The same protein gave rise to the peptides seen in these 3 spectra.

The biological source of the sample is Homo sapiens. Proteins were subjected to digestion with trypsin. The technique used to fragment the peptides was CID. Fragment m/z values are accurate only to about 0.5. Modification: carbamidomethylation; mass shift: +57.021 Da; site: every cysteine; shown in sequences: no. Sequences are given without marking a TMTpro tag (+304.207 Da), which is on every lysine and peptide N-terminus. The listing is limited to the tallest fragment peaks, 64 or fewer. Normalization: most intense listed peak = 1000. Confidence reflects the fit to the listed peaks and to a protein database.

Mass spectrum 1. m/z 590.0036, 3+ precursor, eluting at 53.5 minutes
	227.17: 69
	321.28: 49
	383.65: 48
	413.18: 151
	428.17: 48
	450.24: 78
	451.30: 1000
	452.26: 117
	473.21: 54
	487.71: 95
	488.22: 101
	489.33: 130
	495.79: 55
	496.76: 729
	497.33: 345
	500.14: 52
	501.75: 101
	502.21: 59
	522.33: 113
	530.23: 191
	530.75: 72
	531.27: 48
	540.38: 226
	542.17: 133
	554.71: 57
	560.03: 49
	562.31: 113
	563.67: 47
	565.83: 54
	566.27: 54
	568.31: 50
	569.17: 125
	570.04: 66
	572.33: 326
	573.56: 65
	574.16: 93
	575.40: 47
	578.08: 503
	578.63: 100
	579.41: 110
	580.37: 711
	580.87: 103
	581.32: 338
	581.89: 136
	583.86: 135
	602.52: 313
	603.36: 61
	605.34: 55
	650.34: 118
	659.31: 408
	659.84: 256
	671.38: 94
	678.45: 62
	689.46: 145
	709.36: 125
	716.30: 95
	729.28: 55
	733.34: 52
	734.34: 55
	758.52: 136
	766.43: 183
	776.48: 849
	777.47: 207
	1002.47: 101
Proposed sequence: ALLSSPEGEEK, 99%
Fragment assignments:
* 451.30 = y1+
* 452.26 = y1+ iso1
* 489.33 = b2+
* 496.76 = y6++
* 501.75 = b7++
* 530.23 = b8++
* 540.38 = y7++
* 562.31 = y2-H2O+
* 580.37 = y2+
* 583.86 = y8++
* 602.52 = b3+
* 603.36 = b3+ iso1
* 650.34 = b10-H2O++
* 659.31 = b10++
* 671.38 = b4-H2O+
* 689.46 = b4+
* 709.36 = y3+
* 758.52 = b5-H2O+
* 766.43 = y4+
* 776.48 = b5+
* 777.47 = b5+ iso1
* 1002.47 = b7+

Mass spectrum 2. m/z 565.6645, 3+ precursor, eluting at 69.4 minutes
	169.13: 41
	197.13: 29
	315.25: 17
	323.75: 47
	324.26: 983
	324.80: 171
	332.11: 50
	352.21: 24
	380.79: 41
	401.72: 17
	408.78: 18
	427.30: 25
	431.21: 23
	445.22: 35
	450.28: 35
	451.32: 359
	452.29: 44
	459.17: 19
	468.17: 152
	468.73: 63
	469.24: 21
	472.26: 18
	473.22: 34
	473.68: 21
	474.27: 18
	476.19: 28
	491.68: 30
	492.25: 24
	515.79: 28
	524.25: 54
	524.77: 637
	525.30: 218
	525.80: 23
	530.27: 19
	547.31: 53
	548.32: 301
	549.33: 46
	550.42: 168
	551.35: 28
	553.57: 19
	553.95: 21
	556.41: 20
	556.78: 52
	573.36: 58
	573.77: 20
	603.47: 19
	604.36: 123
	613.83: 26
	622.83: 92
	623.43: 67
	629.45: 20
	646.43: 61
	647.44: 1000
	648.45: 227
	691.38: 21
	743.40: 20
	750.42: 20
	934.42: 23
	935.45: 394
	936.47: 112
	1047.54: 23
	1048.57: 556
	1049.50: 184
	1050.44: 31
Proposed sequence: EGISEDLPVK, 99%
Fragment assignments:
* 324.26 = y3++
* 380.79 = y4++
* 451.32 = y1+
* 452.29 = y1+ iso1
* 468.17 = b6++
* 473.22 = b2-H2O+
* 515.79 = b7-H2O++
* 524.77 = b7++
* 550.42 = y2+
* 551.35 = y2+ iso1
* 573.36 = b8++
* 604.36 = b3+
* 613.83 = b9-H2O++
* 629.45 = y3-H2O+
* 647.44 = y3+
* 648.45 = y3+ iso1
* 691.38 = b4+
* 935.45 = b6+
* 936.47 = b6+ iso1
* 1048.57 = b7+
* 1049.50 = b7+ iso1

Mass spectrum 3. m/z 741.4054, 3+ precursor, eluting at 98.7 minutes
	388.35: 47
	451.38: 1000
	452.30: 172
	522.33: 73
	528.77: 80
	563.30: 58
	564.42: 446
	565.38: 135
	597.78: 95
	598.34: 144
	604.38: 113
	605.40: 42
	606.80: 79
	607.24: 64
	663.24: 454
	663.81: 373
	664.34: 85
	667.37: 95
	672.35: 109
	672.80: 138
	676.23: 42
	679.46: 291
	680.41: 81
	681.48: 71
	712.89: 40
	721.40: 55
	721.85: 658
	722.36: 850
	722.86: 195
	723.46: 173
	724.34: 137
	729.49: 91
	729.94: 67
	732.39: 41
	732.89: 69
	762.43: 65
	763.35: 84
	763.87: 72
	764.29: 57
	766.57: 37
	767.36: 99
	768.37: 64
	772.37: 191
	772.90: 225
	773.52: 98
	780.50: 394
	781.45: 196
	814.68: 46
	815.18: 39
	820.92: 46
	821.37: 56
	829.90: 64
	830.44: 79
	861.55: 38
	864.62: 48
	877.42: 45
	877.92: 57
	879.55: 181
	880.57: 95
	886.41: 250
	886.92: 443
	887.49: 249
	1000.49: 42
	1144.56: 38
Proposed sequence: DAIYSDSSSLVTDLK, 99%
Fragment assignments:
* 451.38 = y1+
* 452.30 = y1+ iso1
* 528.77 = b7++
* 563.30 = b8-H2O++
* 564.42 = y2+
* 565.38 = y2+ iso1
* 604.38 = b3+
* 605.40 = b3+ iso1
* 606.80 = b9-H2O++
* 663.24 = b10-H2O++
* 672.80 = b10++
* 679.46 = y3+
* 680.41 = y3+ iso1
* 712.89 = b11-H2O++
* 722.36 = b11++
* 762.43 = y4-H2O+
* 767.36 = b4+
* 772.37 = b12++
* 780.50 = y4+
* 781.45 = y4+ iso1
* 820.92 = b13-H2O++
* 829.90 = b13++
* 861.55 = y5-H2O+
* 877.42 = b14-H2O++
* 879.55 = y5+
* 880.57 = y5+ iso1
* 886.92 = b14++

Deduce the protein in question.
E3 ubiquitin-protein ligase MYCBP2 (MYCBP2, O75592).